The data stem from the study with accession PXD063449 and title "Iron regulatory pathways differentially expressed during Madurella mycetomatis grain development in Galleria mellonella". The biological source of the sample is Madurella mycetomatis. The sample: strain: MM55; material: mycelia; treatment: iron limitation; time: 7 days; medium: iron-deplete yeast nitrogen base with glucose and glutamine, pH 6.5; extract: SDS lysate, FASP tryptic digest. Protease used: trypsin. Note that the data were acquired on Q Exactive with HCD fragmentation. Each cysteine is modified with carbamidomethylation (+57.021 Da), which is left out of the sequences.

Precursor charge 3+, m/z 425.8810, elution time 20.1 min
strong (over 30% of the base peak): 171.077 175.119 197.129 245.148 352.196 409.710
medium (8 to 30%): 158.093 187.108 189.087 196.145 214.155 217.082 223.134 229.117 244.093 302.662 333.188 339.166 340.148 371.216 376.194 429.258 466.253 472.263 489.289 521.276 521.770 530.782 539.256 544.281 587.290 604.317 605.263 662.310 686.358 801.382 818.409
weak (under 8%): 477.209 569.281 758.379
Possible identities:
1. TDQIDVDTGRR, probability 99%
Mods: none
Chemical formula: C50H86N18O21
Calculated monoisotopic mass: 1274.6215 Da
Precursor mass error: -0.3 ppm
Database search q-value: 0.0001
Protein: Amino-acid permease inda1 (MMYC01_206330, A0A175W048)
Protein's organism: Madurella mycetomatis
Residues the ladder does not order: T1-D2, T8-R10
Fragment ions: 158.093 -> y1-17; 175.119 -> y1; 189.087 -> a2; 217.082 -> b2; 229.117 -> internal-ID; 244.093 -> internal-DQ; 245.148 -> y4(2+); 302.662 -> y5(2+); 352.196 -> y6(2+); 371.216 -> y3-17; 409.710 -> y7(2+); 466.253 -> y8(2+); 472.263 -> y4-17; 489.289 -> y4; 521.276 -> y9-18(2+); 521.770 -> y9-17(2+); 587.290 -> y5-17; 604.317 -> y5; 686.358 -> y6-17; 801.382 -> y7-17; 818.409 -> y7